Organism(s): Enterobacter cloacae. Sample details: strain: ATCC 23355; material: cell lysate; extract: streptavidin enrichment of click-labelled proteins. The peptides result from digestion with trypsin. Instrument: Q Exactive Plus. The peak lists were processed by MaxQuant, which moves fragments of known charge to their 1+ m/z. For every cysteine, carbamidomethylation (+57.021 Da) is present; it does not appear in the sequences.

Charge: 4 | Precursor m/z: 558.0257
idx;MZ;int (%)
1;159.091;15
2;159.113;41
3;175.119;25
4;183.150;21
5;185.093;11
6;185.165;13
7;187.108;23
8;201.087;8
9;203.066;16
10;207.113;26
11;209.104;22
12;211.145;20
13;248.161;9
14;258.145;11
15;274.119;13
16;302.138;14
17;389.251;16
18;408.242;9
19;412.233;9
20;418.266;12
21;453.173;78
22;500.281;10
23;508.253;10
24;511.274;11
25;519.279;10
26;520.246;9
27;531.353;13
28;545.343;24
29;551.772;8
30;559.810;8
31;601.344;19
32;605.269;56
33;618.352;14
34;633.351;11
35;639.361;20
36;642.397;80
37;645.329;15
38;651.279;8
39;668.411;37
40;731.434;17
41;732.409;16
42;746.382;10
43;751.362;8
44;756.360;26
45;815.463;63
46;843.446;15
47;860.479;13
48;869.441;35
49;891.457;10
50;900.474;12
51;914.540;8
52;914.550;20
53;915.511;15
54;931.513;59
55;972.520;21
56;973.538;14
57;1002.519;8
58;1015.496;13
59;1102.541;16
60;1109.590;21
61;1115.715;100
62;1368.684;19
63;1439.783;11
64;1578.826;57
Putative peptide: HAEDPTPIVCHGSWPGVITR [0.99]
Mods: only the fixed ones
Monoisotopic mass: 2228.0797 Da
Precursor error: -2.7 ppm
Backbone bonds with an ion: 11 of 19
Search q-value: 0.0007
Measured neutral mass: 2228.074 Da
Marked peaks:
W immonium: 159.091
y1: 175.119
b2: 209.104
y3: 389.251
b4: 453.173
y5: 545.343
y6: 642.397
b6: 651.279
y8: 915.511
y9: 972.520
y10: 1109.590
y12: 1368.684
y14: 1578.826